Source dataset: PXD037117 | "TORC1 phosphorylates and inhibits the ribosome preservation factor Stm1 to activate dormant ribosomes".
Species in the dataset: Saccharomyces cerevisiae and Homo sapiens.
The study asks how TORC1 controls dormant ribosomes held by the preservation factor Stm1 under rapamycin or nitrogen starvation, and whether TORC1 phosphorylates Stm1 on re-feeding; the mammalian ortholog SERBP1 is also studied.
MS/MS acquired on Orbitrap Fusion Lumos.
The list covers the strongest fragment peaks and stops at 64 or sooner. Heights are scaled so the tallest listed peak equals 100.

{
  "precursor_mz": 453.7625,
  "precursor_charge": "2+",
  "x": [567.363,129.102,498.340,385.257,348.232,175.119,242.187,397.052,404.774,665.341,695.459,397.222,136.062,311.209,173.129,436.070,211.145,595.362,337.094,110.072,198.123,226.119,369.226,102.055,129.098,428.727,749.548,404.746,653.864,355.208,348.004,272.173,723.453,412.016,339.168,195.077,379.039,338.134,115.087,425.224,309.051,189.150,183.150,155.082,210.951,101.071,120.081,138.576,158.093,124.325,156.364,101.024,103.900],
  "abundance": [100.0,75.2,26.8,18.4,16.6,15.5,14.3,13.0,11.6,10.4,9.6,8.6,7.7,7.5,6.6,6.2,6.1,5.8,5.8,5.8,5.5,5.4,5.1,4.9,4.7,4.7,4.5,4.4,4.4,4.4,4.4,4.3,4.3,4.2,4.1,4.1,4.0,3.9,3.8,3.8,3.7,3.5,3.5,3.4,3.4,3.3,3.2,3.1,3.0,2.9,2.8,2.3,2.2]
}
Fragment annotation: 175.12 [y(1)], 385.26 [y(3)], 498.34 [y(4)], 665.34 [y(5)], 397.22 [y(6)++], 242.19 [b(2)], 158.09 [y(1)-NH3], 567.36 [y(5)-H3PO4], 695.46 [y(6)-H3PO4], 348.23 [y(6)-H3PO4++], 311.21 [b(3)-H3PO4], 404.77 [parent-H3PO4++], 183.15 [LP-CO internal], 211.15 [LP internal]
Peptide call: LKS(+79.97)LPLR [confident, 99%]
PTMs: phosphorylation on S3
Monoisotopic mass: 905.5100 Da
Mass error: +0.5 ppm
Explained intensity: 50%
Precursor neutral mass: 905.510 Da
Residues the ladder does not order: P5-L6